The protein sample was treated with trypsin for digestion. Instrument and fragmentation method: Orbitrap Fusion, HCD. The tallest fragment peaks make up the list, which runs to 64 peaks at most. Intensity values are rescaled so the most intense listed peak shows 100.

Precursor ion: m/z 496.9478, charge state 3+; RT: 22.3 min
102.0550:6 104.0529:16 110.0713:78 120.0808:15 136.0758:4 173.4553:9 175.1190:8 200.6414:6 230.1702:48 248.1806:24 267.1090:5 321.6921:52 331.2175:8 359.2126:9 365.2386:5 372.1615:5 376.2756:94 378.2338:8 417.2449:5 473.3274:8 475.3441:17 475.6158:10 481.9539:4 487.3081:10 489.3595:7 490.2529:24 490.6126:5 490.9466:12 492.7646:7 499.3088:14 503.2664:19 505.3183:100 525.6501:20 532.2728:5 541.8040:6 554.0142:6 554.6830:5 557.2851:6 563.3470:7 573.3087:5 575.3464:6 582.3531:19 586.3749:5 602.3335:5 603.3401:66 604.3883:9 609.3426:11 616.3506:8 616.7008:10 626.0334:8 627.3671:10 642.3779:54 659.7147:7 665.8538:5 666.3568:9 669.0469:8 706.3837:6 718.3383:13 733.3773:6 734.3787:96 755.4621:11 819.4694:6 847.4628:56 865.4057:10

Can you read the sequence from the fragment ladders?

Converting the precursor at m/z 496.9478 (3+) to neutral mass gives 1487.822 Da.

From the C-terminus, the y series, with water plus one proton (19.018) as its origin:
y1 376.2756: +357.2578 = K(+229.16)
y2 505.3183: +129.0427 = E
y3 642.3779: +137.0596 = H
y4 755.4621: +113.0842 = L/I
Spacing between the final y ion and MH+: 733.37 = a gap (residues unknown)

b-ion series, N-terminus onward, starting at 1.007 (a proton):
b1 359.2126: +358.2053 = E with the terminal +229.16
b2 490.2529: +131.0403 = M
b3 603.3401: +113.0872 = L/I
b4 734.3787: +131.0386 = M
b5 847.4628: +113.0841 = L/I
Subtract the last b ion from the whole peptide (MH+, less water): 623.36 = a gap (residues unknown)

The matched peptide reads (+229.16)-EMLMLHEK(+229.16) and has a calculated mass of 1487.825 Da. Caveat: nothing in these steps tells L from I.

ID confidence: 99%
Explained peaks: immonium E at 102.0550, immonium M at 104.0529, immonium H at 110.0713, cleaved tag at 230.1702, int. HE at 267.1090, y3^2 at 321.6921, a1 at 331.2175, b1 at 359.2126, y1 at 376.2756, y4^2 at 378.2338, y2-18 at 487.3081, b2 at 490.2529, prec-18^3 at 490.9466, b6^2 at 492.7646, y2 at 505.3183, b7^2 at 557.2851, a3 at 575.3464, b3 at 603.3401, y3 at 642.3779, a4 at 706.3837, b4 at 734.3787, y4 at 755.4621, a5 at 819.4694, b5 at 847.4628